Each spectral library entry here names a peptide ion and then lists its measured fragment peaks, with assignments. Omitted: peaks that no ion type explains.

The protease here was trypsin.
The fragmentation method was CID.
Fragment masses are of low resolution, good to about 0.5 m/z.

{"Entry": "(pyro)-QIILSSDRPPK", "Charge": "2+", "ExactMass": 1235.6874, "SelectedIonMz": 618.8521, "productMz": [338.18,341.24,393.92,423.34,450.48,451.37,497.41,498.44,506.96,538.39,609.95,612.41,699.48,700.47,768.56,769.47,786.52,787.53,896.58,897.68,899.60,900.59,1108.76], "intensity": [270,131,90,93,326,139,621,166,217,146,993,104,485,214,66,72,999,372,277,110,202,101,64], "annotation": ["b3","y3","y7++","a4","y8++","b4","y4","y4 isotope","y9++","b5","precursor-H2O++","y5","y6","y6 isotope","y7-H2O","y7-NH3","y7","y7 isotope","b8","b8 isotope","y8","y8 isotope","y10-NH3"]}
Assignment confidence: firm, 99%

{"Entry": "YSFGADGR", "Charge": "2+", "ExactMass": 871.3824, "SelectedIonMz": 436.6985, "productMz": [223.10,232.17,251.02,311.81,347.16,380.09,381.16,418.30,419.36,427.66,455.10,475.26,476.33,526.24,622.31,623.31,641.23,642.27,709.37,710.47], "intensity": [210,118,359,152,100,115,13,126,41,310,28,379,47,28,999,175,73,12,90,16], "annotation": ["a2","y2","b2","y6++","y3","b3-H2O","b3-H2O isotope","y4","y4 isotope","precursor-H2O++","b4","y5","y5 isotope","b5","y6","y6 isotope","b6","b6 isotope","y7","y7 isotope"]}
Assignment confidence: firm, 99%

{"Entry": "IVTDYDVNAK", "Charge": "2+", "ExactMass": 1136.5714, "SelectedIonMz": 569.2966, "productMz": [185.16,213.19,429.24,431.28,463.25,560.35,561.06,592.22,709.35,824.35,925.32,926.38], "intensity": [34,79,33,17,55,999,94,22,38,42,678,49], "annotation": ["a2","b2","b4","y4","y8++","precursor-H2O++","precursor-NH3++","b5","y6","y7","y8","y8 isotope"]}
Assignment confidence: good, 90%